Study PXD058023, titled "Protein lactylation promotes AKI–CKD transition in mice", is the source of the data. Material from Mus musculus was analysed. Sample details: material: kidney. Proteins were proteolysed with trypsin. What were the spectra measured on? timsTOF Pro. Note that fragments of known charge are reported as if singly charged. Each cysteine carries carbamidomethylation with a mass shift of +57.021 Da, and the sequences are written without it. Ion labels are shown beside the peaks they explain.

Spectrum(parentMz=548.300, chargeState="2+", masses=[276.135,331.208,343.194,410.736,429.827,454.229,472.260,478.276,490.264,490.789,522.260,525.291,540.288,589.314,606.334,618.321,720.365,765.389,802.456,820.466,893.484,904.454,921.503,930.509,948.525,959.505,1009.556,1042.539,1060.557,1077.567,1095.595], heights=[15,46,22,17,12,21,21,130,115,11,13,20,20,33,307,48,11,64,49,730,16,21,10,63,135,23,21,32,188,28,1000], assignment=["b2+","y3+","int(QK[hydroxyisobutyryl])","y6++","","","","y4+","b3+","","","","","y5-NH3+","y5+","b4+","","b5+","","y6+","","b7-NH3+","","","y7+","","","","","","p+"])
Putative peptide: FQK[hydroxyisobutyryl]QFGVR
Estimated confidence: probable
Alternative assignments: none in contention
PTMs: hydroxyisobutyrylation on K3
Molecular formula: C51H78N14O13
Bond coverage: 5 of 7
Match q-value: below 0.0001
Protein: Eukaryotic translation initiation factor 3 subunit D (Eif3d, O70194)
Position in protein: 140-147
Organism: Mus musculus